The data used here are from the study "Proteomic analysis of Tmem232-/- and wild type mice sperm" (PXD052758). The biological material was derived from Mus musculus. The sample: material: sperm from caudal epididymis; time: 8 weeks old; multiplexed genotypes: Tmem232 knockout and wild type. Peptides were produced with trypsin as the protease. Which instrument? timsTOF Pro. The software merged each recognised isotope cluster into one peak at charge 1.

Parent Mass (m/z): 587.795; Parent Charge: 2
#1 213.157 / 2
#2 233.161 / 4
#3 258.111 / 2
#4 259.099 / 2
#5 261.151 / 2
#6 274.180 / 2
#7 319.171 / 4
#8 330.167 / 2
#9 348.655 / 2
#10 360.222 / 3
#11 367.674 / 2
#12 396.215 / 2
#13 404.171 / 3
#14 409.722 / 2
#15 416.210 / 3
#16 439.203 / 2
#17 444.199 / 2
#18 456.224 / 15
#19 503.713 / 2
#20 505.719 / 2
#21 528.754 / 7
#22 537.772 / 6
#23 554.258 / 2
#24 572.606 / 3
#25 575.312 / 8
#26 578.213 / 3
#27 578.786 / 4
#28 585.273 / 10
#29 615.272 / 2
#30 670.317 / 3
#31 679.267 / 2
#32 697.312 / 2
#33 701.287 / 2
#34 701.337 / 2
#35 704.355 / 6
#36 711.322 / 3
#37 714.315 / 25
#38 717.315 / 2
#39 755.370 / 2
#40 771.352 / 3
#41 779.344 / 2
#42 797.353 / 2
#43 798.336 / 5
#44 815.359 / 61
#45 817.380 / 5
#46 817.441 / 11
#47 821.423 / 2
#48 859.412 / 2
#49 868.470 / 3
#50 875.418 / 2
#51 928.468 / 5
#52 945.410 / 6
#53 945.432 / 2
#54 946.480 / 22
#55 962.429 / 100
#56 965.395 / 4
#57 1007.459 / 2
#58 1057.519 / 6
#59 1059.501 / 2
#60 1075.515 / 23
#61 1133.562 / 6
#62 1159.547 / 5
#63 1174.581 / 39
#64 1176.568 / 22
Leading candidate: VLFTEEHGSR
Probability correct: 99%
Modified residues: none
Neutral mass: 1173.575 Da
Termini: one end was not made by the enzyme
Order taken from the database: G8-R10
Peaks accounted for: y(3)+ 319.171, y(4)+ 456.224, y(5)+ 585.273, y(6)+ 714.315, y(7)+ 815.359, y(8)+ 962.429, y(9)+ 1075.515, b(2)+ 213.157, b(3)+ 360.222, y(4)-NH3+ 439.203, y(6)-H2O++ 348.655, y(7)-H2O+ 797.353, y(7)-NH3+ 798.336, y(8)-NH3+ 945.410, prec-H2O++ 578.786, prec+ 1174.581